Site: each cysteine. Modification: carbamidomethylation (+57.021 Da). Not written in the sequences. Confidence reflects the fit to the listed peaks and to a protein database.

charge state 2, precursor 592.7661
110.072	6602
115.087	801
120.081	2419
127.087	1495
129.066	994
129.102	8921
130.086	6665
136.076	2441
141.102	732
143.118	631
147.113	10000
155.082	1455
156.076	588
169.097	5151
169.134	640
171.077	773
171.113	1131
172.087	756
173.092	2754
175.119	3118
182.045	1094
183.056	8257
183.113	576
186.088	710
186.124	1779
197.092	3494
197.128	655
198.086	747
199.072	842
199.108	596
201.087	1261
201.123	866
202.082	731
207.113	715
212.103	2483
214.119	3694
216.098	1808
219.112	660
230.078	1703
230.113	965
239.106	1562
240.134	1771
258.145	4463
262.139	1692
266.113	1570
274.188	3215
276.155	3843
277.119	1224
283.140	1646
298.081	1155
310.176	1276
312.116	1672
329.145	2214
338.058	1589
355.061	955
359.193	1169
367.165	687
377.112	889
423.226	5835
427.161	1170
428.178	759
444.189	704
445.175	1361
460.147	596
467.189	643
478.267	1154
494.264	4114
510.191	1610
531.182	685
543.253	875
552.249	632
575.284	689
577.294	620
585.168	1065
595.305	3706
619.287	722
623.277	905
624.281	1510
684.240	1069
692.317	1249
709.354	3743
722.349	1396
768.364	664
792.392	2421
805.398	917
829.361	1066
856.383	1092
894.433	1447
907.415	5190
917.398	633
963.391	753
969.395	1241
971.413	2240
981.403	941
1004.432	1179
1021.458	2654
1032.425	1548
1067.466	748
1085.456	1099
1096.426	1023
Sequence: VNDM(ox)NTAFEK (almost certain)
Mods: oxidation on M4 | Monoisotopic mass: 1183.5179 Da | Precursor mass error: -0.2 ppm | Bonds covered: 9 of 9 | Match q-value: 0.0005 | Taxon: Spodoptera frugiperda | Measured neutral mass: 1183.518 Da | Stretches of unproven order: none
Annotated peaks: 120.081 -> immonium F, 129.102 -> y1-H2O, 130.086 -> y1-NH3, 147.113 -> y1, 186.124 -> a2, 197.092 -> b2-NH3, 214.119 -> b2, 258.145 -> y2-H2O, 276.155 -> y2, 312.116 -> b3-NH3, 329.145 -> b3, 377.112 -> int(NDM(ox)), 423.226 -> y3, 494.264 -> y4, 577.294 -> y5-H2O, 595.305 -> y5, 692.317 -> y6-NH3, 709.354 -> y6, 792.392 -> y7-CH4SO, 856.383 -> y7, 907.415 -> y8-CH4SO, 971.413 -> y8, 1021.458 -> y9-CH4SO, 1085.456 -> y9

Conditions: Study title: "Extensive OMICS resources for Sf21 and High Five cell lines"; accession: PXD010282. Species in the dataset: Spodoptera frugiperda and Trichoplusia ni. Recorded for this sample: strain: Sf21; material: cells; extract: tryptic peptides, high pH reversed-phase prefractionated; method: MaxQuant Andromeda peak list, HCD FTMS. Digestion protease: trypsin. Charge deconvolution was applied to those fragments whose charge was readable.